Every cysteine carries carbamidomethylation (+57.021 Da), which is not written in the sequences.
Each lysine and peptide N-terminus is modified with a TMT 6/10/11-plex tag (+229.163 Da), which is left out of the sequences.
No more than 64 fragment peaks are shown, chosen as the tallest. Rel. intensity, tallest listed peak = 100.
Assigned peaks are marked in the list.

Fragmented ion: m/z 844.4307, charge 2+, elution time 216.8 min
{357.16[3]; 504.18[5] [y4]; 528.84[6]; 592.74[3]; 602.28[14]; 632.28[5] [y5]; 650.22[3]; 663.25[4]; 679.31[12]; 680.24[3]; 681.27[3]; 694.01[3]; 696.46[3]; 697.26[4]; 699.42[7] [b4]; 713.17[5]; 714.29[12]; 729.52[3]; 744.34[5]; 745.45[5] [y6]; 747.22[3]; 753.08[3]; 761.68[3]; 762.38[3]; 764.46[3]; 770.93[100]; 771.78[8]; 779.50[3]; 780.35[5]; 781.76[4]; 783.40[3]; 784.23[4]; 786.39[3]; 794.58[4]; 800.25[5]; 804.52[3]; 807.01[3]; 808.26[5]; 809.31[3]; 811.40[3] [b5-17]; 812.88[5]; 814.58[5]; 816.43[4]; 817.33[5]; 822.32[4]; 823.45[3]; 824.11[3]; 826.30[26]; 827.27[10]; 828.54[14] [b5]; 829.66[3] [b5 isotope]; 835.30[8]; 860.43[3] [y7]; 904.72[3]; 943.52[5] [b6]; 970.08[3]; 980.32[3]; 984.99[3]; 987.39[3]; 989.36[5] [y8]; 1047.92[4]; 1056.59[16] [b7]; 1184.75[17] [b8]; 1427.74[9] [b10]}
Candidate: IDQIEDLQDQLE, 0.99
Molecular formula: C69[13C]4H119N16[15N]O28 | Bonds covered: 6 of 11 | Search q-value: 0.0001 | Protein's organism: Rattus norvegicus | Specificity: one end was not made by the enzyme

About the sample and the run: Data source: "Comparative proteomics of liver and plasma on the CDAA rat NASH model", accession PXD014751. The sample material stems from Rattus norvegicus. Experimental condition: strain: Han Wistar (RjHan:WI); time: 12 weeks on diet; diet: CDAA and CSAA animals mixed in one TMT plex. Digested with trypsin. Note that the data were acquired on Orbitrap Fusion Lumos with CID fragmentation. Expect fragment mass errors of up to 0.5 m/z.